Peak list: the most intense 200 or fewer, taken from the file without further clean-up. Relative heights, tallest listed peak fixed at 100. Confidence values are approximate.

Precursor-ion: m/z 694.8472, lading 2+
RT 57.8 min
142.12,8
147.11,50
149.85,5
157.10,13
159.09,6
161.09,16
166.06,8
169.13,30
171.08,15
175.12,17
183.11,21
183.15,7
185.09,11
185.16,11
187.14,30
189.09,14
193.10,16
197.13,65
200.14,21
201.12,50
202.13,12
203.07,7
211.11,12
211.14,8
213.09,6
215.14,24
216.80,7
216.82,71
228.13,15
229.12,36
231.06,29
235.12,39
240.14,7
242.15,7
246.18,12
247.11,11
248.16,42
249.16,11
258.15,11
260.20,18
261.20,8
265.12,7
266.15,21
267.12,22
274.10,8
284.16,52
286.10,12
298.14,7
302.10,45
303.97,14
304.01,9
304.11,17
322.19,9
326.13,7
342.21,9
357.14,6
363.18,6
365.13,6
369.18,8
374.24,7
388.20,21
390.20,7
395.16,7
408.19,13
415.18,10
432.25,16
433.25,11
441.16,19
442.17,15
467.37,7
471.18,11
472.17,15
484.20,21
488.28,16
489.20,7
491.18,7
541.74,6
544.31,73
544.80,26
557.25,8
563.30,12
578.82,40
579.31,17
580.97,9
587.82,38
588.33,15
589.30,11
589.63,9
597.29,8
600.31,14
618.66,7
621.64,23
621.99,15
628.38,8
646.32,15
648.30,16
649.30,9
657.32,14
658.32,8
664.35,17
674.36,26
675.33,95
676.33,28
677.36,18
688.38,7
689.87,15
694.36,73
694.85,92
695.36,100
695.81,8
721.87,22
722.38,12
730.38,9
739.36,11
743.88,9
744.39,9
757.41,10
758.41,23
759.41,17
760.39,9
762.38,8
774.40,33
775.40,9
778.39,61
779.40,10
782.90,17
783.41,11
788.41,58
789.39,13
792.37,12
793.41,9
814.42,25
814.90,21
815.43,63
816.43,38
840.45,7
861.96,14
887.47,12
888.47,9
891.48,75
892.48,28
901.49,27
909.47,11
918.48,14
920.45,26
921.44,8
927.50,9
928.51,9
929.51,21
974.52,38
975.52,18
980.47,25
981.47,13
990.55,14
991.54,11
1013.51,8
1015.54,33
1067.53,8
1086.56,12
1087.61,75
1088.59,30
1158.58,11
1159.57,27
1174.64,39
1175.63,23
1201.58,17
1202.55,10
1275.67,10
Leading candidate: DDALSLVPSQSEK
Reliability: 0.99
Also possible: -
Modifications: none
Elemental formula: C58H97N15O24
Theoretical neutral mass: 1387.6831 Da
Error: -2.3 ppm
Bond coverage: 8 of 12
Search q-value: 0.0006
From protein: A-kinase anchoring protein 13 (AKAP13, A0A3Q1MRE3)
Observed mass: 1387.680 Da
Peaks accounted for:
147.11 → y1
203.07 → a2
231.06 → b2
258.15 → y2-H2O
266.15 → int(VPS-H2O)
274.10 → a3
284.16 → int(VPS)
302.10 → b3
363.18 → y3
415.18 → b4
484.20 → b5-H2O
544.31 → y10²⁺
544.80 → y10²⁺ isotope
597.29 → b6-H2O
657.32 → y6-H2O
675.33 → y6
676.33 → y6 isotope
694.85 → parent²⁺
695.36 → parent²⁺ isotope
774.40 → y7
775.40 → y7 isotope
793.41 → b8-H2O
887.47 → y8
974.52 → y9
975.52 → y9 isotope
1087.61 → y10
Further peaks fit a co-eluting peptide: TSDANINWNNLK, charge 2, m/z 695.34; its peaks: b2 189.09, y2 260.20, b3 304.11, y4 488.28, b5 489.20, y6 788.41, y7 901.49, y8 1015.54

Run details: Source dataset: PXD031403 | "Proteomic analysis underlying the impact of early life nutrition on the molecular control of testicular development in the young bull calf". Sample species: Bos taurus. Recorded for this sample: material: testes parenchyma. Proteolysis was carried out with trypsin. Instrument = Q Exactive; fragmentation = HCD.